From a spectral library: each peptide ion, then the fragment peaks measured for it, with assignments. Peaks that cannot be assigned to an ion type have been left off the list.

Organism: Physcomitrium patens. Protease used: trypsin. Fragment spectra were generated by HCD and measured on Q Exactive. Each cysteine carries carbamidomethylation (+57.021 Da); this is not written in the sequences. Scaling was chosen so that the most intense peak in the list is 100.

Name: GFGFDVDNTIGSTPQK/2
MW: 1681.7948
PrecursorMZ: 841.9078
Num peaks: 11
120.081 96 F immonium
129.102 27 y1-H2O
177.102 85 a2
205.097 58 b2
262.117 64 b3
372.223 100 y3
617.325 54 y6
730.412 27 y7
945.508 38 y9
1060.519 72 y10
1274.620 34 y12
ID confidence: confident, 99%

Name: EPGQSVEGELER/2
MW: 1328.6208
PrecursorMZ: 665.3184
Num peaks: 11
175.119 21 y1
186.087 45 internal-GQ
209.091 26 b2-H2O
283.139 39 internal-PGQ
394.169 27 b4-H2O
417.246 21 y3
481.206 35 b5-H2O
603.309 46 y5
732.354 100 y6
831.416 54 y7
918.450 65 y8
ID confidence: confident, 99%

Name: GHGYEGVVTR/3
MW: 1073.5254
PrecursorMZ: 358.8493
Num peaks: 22
102.055 11 E immonium
110.071 16 H immonium
136.076 46 Y immonium
158.093 11 y1-NH3
167.093 5 a2
175.119 93 y1
188.121 13 y3++
195.088 18 b2
252.109 17 b3
257.161 11 y5-H2O++
259.142 14 y2-NH3
276.167 51 y2
357.222 8 y3-H2O
375.235 100 y3
387.179 9 a4
415.170 7 b4
474.304 8 y4
531.324 5 y5
573.243 7 a6
583.228 9 b6-H2O
601.236 31 b6
700.307 6 b7
ID confidence: confident, 99%